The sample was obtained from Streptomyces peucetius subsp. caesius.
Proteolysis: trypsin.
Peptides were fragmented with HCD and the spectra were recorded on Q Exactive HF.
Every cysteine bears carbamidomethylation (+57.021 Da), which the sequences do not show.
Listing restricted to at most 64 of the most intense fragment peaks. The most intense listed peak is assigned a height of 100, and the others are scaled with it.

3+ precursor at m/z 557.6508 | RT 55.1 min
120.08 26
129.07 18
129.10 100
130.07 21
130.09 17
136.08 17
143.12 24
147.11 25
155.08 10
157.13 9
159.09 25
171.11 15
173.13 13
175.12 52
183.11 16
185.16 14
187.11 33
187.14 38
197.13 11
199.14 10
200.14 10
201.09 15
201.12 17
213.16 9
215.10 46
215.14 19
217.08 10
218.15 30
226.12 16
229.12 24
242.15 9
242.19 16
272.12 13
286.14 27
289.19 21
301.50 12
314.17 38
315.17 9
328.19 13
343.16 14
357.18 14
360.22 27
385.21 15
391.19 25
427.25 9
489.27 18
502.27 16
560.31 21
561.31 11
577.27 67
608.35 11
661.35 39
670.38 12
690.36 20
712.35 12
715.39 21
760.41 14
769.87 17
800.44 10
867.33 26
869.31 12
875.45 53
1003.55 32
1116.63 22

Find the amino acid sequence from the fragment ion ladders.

For the precursor at m/z 557.6508 in charge state 3+, the neutral mass is 1669.931 Da.

y series, C-terminal end first, starting from the mass of water plus a proton (19.018):
y1 147.11: +128.09 = K
y2 218.15: +71.04 = A
y3 289.19: +71.04 = A
y4 360.22: +71.03 = A
y5 489.27: +129.05 = E
y6 560.31: +71.04 = A
y7 661.35: +101.04 = T
y8 760.41: +99.06 = V
y9 875.45: +115.04 = D
y10 1003.55: +128.10 = K
y11 1116.63: +113.08 = L/I
MH+ - last y ion: 554.31 = an unread stretch

b-ion series, N-terminus onward, starting at 1.007 (a proton):
b? 129.07: +128.06 = a mass that would fit Q, or A + G
b? 242.15: +113.08 = L/I
b? 357.18: +115.03 = D

Across the two ladders, b 357.18 to the complement of y 1116.63: 198.14 = maybe V + V

Reading, N- to C-terminus: [128.06]LD[198.14]LKDVTAEAAAK (unresolved stretches are given as masses). Each L may be isoleucine.

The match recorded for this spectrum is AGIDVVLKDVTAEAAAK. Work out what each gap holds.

128.06 = AG (calculated 128.059)
198.14 = VV (calculated 198.137)
Total: 1669.925 Da calculated, 1669.931 Da from the precursor.

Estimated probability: 0.99
Ion assignments:
y1	147.11
y2	218.15
y3	289.19
y4	360.22
y5	489.27
y6	560.31
y7	661.35
y8	760.41
y9	875.45
y10	1003.55
y10^2+	502.27
y11	1116.63
y12^2+	608.35
y14^2+	715.39
y16^2+	800.44
b2	129.07
b3	242.15
b4	357.18
y1-18	129.10
y1-17	130.09
y2-18	200.14
y2-17	201.12
internal-AEA	272.12
internal-GID	286.14
internal-DVV	314.17
internal-IDV	328.19
internal-AEAA	343.16
internal-GIDV	385.21
internal-IDVV	427.25